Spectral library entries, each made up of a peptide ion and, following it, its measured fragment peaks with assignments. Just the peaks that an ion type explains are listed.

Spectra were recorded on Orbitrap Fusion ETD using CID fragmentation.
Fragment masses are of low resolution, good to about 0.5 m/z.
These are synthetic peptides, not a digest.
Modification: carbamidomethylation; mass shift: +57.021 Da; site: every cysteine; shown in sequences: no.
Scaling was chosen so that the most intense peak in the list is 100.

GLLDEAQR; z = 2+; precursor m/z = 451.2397
143.1	13	a2
171.1	23	b2
175.1	12	y1
284.1	26	b3
303.1	11	y2
366.3	89	y6++
374.2	20	y3
381.1	8	b4-H2O
399.2	13	b4
442.5	100	precursor-H2O++
503.2	19	y4
504.3	7	y4 M+1
528.2	14	b5
529.3	5	b5 M+1
599.3	9	b6
618.3	74	y5
619.3	31	y5 M+1
727.3	13	b7
731.4	59	y6
732.4	31	y6 M+1
Conf.: 99%

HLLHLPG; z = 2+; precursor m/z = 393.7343
173.1	61	y2
251.1	7	b2
286.1	7	y3
364.2	5	b3
384.5	9	precursor-H2O++
501.3	10	b4
502.2	2	b4 M+1
536.3	5	y5
586.4	8	a5
614.3	100	b5
615.3	17	b5 M+1
Conf.: 99%